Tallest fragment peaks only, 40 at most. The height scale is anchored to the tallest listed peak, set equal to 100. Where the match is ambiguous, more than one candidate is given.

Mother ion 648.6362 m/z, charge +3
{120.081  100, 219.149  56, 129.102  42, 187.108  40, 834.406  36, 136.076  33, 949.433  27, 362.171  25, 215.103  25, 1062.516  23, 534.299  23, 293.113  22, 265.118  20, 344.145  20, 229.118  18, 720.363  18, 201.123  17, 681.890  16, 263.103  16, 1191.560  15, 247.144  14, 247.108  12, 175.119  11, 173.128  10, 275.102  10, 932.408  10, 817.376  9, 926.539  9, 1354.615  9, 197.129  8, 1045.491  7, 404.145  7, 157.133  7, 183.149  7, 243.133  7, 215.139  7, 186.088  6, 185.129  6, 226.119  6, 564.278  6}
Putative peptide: VFDVEYELDNGEGSRSK
Match confidence: 99%
Mods: none | Chemical formula: C83H126N22O32 | Theoretical neutral mass: 1942.8908 Da | Backbone bonds with an ion: 9 of 16 | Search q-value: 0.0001 | Termini: one end was not made by the enzyme
Peak identities:
534.299 y(5)
720.363 y(7)
834.406 y(8)
949.433 y(9)
1062.516 y(10)
1191.560 y(11)
1354.615 y(12)
247.144 b(2)
362.171 b(3)
129.102 y(1)-H2O
817.376 y(8)-NH3
932.408 y(9)-NH3
1045.491 y(10)-NH3
219.149 a(2)
187.108 internal DV-CO
201.123 internal VE-CO
215.103 internal DV
215.139 internal EL-CO
229.118 internal VE
243.133 internal EL
263.103 internal FD
265.118 internal EY-CO
275.102 internal EY-H2O
293.113 internal EY
344.145 internal DVE
120.081 F immonium
136.076 Y immonium

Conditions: Conditions of this sample: organism: Alternaria alternata; material: resting conidia. Proteins were subjected to digestion with trypsin. The spectra were recorded on Q Exactive.